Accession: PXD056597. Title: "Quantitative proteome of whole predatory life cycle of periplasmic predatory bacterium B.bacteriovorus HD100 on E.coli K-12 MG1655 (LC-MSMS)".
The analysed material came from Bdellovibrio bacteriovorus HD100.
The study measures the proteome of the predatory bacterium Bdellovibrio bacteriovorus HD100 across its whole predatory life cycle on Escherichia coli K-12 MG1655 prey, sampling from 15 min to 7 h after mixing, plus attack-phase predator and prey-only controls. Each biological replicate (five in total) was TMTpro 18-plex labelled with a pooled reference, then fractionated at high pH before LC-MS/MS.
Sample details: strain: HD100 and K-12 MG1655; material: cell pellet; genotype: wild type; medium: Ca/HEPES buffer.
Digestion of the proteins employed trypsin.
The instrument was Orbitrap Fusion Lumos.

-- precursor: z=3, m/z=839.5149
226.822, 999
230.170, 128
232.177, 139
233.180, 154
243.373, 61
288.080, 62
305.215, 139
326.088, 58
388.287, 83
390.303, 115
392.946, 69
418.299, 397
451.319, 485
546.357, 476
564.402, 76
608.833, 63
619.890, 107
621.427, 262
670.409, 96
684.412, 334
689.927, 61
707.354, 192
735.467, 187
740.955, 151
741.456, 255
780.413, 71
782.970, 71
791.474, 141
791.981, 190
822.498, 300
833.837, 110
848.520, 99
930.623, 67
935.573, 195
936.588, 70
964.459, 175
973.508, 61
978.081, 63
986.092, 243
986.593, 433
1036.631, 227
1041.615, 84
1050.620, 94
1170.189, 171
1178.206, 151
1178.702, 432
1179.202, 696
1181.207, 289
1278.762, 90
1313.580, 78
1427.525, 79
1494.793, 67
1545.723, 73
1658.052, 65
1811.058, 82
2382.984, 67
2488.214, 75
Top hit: (tmtpro)-LQPYK(tmtpro)EITLSNGLK(tmtpro) 0.99
Mods: a TMTpro tag on the N-terminus, a TMTpro tag on K5 and a TMTpro tag on K14; Theoretical neutral mass: 2515.5195 Da; Precursor error: +1.3 ppm; Cleavages seen: 11 of 13; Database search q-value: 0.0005; Protein: Peptidase, M16 family (Bd1078, Q6MNZ4); Position in protein: 46-59; Observed mass: 2515.523 Da
Identified fragments:
305.215 whole tag
390.303 a1
418.299 b1
451.319 y1
546.357 b2
564.402 y2
619.890 b5²⁺
621.427 y3
684.412 b6²⁺
735.467 y4
740.955 b7²⁺
741.456 b7²⁺ M+1
782.970 b8-NH3²⁺
791.474 b8²⁺
791.981 b8²⁺ M+1
822.498 y5
833.837 precursor-NH3³⁺
986.092 y12²⁺
986.593 y12²⁺ M+1
1036.631 y7
1041.615 y13-NH3²⁺
1278.762 y9